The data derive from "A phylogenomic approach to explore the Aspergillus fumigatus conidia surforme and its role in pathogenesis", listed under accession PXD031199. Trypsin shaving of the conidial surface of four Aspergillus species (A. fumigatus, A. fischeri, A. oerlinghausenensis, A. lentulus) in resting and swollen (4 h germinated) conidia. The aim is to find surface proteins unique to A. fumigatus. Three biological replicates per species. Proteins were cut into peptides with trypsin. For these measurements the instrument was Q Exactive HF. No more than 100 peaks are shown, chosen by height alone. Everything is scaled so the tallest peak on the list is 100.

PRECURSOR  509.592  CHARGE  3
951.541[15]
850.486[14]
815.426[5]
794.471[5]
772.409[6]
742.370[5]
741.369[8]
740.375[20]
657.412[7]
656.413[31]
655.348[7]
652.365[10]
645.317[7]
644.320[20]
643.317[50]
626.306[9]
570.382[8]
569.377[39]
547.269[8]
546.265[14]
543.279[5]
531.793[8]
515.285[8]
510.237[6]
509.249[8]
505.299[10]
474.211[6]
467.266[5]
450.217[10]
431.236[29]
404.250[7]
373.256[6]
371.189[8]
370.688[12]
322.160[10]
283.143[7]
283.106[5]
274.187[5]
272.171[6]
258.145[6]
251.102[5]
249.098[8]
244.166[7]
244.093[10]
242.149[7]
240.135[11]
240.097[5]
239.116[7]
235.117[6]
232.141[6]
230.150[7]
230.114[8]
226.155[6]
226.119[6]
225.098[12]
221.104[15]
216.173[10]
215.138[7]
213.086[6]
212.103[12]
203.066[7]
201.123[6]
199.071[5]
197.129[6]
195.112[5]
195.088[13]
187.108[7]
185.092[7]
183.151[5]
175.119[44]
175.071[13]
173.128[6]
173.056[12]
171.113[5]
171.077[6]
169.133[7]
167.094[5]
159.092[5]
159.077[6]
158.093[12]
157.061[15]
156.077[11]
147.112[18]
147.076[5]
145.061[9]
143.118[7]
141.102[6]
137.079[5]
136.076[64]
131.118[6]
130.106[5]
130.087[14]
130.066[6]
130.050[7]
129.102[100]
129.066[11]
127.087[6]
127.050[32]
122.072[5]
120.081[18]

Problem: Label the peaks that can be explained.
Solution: a2 (145.061), y1-NH3 (158.093), b2 (173.056), y1 (175.119), y2 (274.187), y3 (373.256), y9-H2O++ (467.266), y10-NH3++ (531.793), y5 (569.377), y5 isotope (570.382), y6 (656.413), y6 isotope (657.412), y8 (850.486), y9 (951.541)

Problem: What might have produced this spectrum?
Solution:
* GDSSTQTGHSPVVVR, 0.99

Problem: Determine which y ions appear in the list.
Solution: y1, y2, y3, y5, y6, y8 and y9.

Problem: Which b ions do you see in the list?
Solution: b2.

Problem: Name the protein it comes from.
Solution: NmrA-like domain-containing protein (ALT_7371, A0AAN4PNG7, Aspergillus lentulus), residues 143 to 157 (shared; other genes: 3).